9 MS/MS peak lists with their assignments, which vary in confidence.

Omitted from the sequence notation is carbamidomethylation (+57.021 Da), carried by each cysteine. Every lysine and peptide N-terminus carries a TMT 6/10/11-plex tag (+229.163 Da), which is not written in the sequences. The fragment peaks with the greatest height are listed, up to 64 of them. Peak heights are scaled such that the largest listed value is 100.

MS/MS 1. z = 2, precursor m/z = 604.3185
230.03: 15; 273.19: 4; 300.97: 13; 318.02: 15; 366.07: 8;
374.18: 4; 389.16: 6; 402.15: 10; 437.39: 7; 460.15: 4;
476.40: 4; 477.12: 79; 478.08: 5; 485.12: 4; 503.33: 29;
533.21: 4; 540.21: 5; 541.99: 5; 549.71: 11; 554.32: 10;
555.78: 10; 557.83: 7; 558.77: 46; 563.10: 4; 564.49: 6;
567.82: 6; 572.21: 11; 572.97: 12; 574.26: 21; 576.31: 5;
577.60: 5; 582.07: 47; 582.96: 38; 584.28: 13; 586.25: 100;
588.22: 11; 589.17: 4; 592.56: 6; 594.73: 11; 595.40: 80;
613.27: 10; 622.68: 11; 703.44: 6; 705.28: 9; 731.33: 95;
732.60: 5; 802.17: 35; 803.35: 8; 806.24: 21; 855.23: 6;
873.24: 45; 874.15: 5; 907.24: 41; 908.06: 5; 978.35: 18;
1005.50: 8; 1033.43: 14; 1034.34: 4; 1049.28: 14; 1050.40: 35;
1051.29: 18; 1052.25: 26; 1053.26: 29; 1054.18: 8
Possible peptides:
  ATTVEAACR (0.99)
Molecular formula: C46[13C]4H87N14[15N]O17S
Organism: Saccharomyces cerevisiae
Order taken from the database: V4-E5
Annotated peaks:
b5	731.33
prec-H2O^2+	595.40
y4	477.12
b7	873.24
y8	907.24
b6	802.17
b3	503.33
a4	574.26
y7	806.24
y2-NH3	318.02
b8	1033.43
b1	300.97
b4-H2O	584.28
y5-H2O	588.22
b2	402.15
y6	705.28
b6 iso1	803.35
b7-H2O	855.23
y3-NH3	389.16
y8 iso1	908.06
b7 iso1	874.15
y4 iso1	478.08
b8 iso1	1034.34
y4-NH3	460.15
b3-H2O	485.12
a2	374.18
a1	273.19

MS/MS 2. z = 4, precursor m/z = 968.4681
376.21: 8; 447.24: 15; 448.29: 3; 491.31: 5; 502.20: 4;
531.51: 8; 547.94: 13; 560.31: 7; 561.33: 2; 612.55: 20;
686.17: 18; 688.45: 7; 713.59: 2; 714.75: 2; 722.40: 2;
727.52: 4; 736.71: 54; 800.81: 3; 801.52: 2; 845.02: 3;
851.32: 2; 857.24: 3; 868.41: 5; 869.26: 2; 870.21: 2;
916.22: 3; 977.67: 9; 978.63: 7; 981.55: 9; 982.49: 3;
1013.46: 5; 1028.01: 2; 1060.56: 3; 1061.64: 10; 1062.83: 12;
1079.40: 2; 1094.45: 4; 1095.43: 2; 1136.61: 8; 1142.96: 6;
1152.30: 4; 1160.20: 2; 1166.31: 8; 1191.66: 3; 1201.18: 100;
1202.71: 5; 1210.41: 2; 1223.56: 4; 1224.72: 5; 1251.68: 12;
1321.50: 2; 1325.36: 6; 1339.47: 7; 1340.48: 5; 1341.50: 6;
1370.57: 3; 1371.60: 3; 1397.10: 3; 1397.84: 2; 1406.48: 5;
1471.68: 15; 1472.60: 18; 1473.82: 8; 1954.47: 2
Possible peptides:
  CADYELLEFTPPSGMTCGQYMEPYLQLAK (0.99)
Molecular formula: C167[13C]8H266N36[15N]2O52S4
Organism: Saccharomyces cerevisiae
Order taken from the database: C1-E5, P12-E22, P23-Y24
Annotated peaks:
b10^2+	736.71
b8^2+	612.55
b9^2+	686.17
y2	447.24
b10	1471.68
b7^2+	547.94
y7	1061.64
b6	981.55
y1	376.21
y7^2+	531.51
y3	560.31
y4	688.45
b5	868.41
b8	1223.56
y18^2+	1152.30
b7	1094.45
y19-H2O^2+	1191.66
b6 iso1	982.49
b9	1370.57
y2 iso1	448.29
y3 iso1	561.33
b7 iso1	1095.43
y5	801.52
b5 iso1	869.26

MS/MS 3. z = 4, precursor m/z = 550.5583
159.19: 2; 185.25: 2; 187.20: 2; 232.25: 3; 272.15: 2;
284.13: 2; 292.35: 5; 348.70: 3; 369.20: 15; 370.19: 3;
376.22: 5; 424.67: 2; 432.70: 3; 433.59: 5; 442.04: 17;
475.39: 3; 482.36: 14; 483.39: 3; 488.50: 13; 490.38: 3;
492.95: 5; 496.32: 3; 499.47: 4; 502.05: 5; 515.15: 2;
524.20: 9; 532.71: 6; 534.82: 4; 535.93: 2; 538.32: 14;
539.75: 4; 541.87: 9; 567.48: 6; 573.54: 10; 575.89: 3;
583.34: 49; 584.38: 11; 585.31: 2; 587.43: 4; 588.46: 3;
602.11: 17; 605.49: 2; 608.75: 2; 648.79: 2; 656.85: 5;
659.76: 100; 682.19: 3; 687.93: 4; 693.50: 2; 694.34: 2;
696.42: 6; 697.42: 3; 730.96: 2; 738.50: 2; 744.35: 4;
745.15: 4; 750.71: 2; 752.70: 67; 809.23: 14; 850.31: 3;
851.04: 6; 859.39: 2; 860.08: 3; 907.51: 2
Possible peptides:
  KLCDAGVDWITIHGR (0.99)
Molecular formula: C92[13C]8H161N25[15N]2O26S
Organism: Saccharomyces cerevisiae
Order taken from the database: L2-D4, G6-V7, G14-R15
Annotated peaks:
b8^2+	659.76
b9^2+	752.70
y5	583.34
y7^2+	442.04
b7^2+	602.11
y3	369.20
b10^2+	809.23
y4	482.36
y14^3+	538.32
b4^2+	488.50
y5 iso1	584.38
b5^2+	524.20
y6	696.42
b1	587.43
y8^2+	499.47
y4 iso1	483.39
y6 iso1	697.42
y2	232.25
y3 iso1	370.19

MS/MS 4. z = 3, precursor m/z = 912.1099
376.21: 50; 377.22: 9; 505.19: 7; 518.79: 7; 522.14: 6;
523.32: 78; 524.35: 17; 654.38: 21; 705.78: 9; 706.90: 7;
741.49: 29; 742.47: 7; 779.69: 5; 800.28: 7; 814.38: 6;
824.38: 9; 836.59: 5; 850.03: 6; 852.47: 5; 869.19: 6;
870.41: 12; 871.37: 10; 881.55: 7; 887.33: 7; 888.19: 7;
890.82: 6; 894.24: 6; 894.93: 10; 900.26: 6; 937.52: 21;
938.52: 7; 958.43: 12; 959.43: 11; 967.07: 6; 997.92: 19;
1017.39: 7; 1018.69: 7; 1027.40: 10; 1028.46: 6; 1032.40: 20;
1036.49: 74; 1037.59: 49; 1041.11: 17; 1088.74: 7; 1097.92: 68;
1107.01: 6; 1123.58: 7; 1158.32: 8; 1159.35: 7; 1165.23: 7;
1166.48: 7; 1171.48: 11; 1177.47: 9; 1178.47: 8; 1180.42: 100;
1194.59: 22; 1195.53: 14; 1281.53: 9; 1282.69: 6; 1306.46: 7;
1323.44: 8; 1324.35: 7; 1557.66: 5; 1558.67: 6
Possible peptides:
  SSEQYLVSASFECFESMFK (0.99)
Molecular formula: C117[13C]8H186N24[15N]2O38S2
Organism: Saccharomyces cerevisiae
Order taken from the database: S1-Y5
Annotated peaks:
b18^2+	1180.42
y2	523.32
b7	1036.49
b17-H2O^2+	1097.92
y1	376.21
y4	741.49
b9	1194.59
y3	654.38
b6	937.52
b16-H2O^2+ or b16-NH3^2+	1032.40
b15^2+	997.92
y2 iso1	524.35
b16^2+	1041.11
b9 iso1	1195.53
y5	870.41
b18-H2O^2+ or b18-NH3^2+	1171.48
b10	1281.53
y7	1177.47
b5	824.38
y1 iso1	377.22
b11-H2O^2+	705.78
y7 iso1	1178.47
b6 iso1	938.52
y4 iso1	742.47
b8	1123.58
y6	1017.39
y8	1306.46
b10 iso1	1282.69
y12^2+	850.03
y5-H2O	852.47
b12	1557.66

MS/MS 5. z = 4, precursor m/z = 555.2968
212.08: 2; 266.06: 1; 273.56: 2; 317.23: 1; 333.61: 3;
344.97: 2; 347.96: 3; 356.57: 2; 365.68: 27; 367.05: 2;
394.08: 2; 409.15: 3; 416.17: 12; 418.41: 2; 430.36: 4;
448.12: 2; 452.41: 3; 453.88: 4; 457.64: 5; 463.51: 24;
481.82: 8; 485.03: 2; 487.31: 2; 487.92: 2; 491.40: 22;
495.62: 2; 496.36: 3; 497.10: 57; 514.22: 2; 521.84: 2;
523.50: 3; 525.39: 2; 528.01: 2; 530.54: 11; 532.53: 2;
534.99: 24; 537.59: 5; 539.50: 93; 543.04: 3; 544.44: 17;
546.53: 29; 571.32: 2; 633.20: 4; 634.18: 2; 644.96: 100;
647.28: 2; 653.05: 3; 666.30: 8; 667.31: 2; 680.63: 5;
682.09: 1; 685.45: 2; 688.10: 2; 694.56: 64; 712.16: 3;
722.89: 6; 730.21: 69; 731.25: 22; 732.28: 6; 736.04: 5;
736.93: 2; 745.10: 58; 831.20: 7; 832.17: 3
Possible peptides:
  KTSQSSPNVTPSHM[Oxidation]SR (0.99)
Molecular formula: C86[13C]8H158N26[15N]2O31S
Organism: Saccharomyces cerevisiae
Order taken from the database: T2-S6, P7-N8, S12-H13, M14-R16
Annotated peaks:
b8^2+	644.96
b6^2+	539.50
y6	730.21
b9^2+	694.56
b10^2+	745.10
y6^2+	365.68
y6 iso1	731.25
y15^3+	544.44
y7^2+	416.17
y7	831.20
y5	633.20
y6-H2O	712.16
y3	409.15
y7 iso1	832.17
y10^2+	571.32
y5 iso1	634.18

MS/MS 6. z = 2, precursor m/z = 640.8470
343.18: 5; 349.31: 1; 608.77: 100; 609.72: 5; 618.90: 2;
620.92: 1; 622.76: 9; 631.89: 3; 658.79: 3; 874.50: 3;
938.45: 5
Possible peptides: no peptide assigned

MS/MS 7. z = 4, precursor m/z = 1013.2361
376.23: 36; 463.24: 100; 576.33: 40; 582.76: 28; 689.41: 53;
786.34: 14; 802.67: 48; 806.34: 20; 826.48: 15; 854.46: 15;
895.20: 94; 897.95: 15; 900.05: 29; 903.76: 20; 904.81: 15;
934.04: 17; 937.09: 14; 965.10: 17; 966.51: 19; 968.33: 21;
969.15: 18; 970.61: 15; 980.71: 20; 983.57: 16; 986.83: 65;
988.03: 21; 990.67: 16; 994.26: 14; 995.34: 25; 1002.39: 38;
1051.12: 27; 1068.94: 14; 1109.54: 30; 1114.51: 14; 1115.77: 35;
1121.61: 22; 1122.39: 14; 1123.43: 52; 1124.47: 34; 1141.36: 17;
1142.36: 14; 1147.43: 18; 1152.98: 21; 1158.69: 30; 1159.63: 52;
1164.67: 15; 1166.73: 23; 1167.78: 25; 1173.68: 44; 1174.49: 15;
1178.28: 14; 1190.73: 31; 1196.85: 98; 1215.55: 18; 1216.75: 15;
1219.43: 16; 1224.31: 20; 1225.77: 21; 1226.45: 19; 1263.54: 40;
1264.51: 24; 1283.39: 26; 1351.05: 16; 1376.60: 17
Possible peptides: unassigned

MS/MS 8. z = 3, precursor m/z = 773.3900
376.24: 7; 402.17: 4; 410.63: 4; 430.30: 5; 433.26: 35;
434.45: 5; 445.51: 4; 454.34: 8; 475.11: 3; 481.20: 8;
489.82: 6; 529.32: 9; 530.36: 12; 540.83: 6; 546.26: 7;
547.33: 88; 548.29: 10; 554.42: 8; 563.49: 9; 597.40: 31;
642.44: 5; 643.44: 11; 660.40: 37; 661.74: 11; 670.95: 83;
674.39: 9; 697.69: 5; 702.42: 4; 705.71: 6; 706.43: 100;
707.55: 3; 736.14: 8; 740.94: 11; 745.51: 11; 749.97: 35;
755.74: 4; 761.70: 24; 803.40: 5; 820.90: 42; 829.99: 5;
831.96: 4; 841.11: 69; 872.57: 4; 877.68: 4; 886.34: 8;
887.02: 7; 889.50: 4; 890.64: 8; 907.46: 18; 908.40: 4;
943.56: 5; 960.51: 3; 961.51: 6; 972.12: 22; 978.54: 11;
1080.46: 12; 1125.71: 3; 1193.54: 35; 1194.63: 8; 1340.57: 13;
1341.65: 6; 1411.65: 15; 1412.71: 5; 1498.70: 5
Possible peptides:
  LMFDNDDLFASCINGK (0.99)
Molecular formula: C96[13C]8H162N22[15N]2O31S2
Organism: Saccharomyces cerevisiae
Order taken from the database: L1-D7
Annotated peaks:
b10^2+	706.43
y3	547.33
b9^2+	670.95
b12-H2O^2+	820.90
y4	660.40
b8	1193.54
y2	433.26
b11^2+	749.97
b8^2+	597.40
b15^2+	972.12
y6	907.46
b10	1411.65
b9	1340.57
b7	1080.46
y3-NH3	530.36
y7	978.54
y4-NH3	643.44
b11-H2O^2+	740.94
b9-H2O^2+	661.74
y3 iso1	548.29
y3-H2O	529.32
y8^2+	563.49
y8-H2O^2+	554.42
y6^2+	454.34
b8 iso1	1194.63
b13^2+	886.34
y1	376.24
y7^2+	489.82
b9 iso1	1341.65
y7-NH3	961.51
y5-NH3	803.40
b11	1498.70
b10 iso1	1412.71
b14^2+	943.56
y4-H2O	642.44
b12^2+	829.99
y2 iso1	434.45
y6 iso1	908.40
y6-H2O	889.50
y5^2+	410.63
y7-H2O	960.51
y8	1125.71

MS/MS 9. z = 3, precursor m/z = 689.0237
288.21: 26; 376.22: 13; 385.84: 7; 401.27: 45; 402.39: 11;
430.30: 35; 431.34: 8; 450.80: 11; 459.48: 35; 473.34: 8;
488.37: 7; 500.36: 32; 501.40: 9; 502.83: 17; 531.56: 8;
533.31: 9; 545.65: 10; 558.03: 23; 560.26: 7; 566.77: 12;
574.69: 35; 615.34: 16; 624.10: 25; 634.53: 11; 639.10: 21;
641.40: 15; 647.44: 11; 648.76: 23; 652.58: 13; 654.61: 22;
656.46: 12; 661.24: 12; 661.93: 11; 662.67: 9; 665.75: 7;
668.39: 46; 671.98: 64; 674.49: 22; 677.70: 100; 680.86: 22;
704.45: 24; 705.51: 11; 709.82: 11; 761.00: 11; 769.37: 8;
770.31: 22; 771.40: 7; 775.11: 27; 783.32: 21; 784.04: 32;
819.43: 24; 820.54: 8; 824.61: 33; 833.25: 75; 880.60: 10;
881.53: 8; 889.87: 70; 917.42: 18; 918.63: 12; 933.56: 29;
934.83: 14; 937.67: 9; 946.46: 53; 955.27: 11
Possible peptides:
  SLPNEM[Oxidation]SQNDGFVIIR (0.99)
Molecular formula: C86[13C]4H146N23[15N]O29S
Organism: Saccharomyces cerevisiae
Order taken from the database: S1-L2, P3-N4
Annotated peaks:
b13^2+	833.25
b14^2+	889.87
b15^2+	946.46
y3	401.27
b2	430.30
y10^2+	574.69
y4	500.36
y8	933.56
y2	288.21
b9^2+	624.10
y6	704.45
y7	819.43
b12^2+	783.32
b6	917.42
b4	641.40
b8^2+	566.77
y5	647.44
y3 iso1	402.39
b11^2+	709.82
y6 iso1	705.51
b14-H2O^2+	880.60
y4 iso1	501.40
y7 iso1	820.54
y9^2+	531.56
b2 iso1	431.34
b5^2+	385.84

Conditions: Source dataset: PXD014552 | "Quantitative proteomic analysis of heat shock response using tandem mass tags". The sample derives from Saccharomyces cerevisiae. Fragment masses are of low resolution, good to about 0.5 m/z.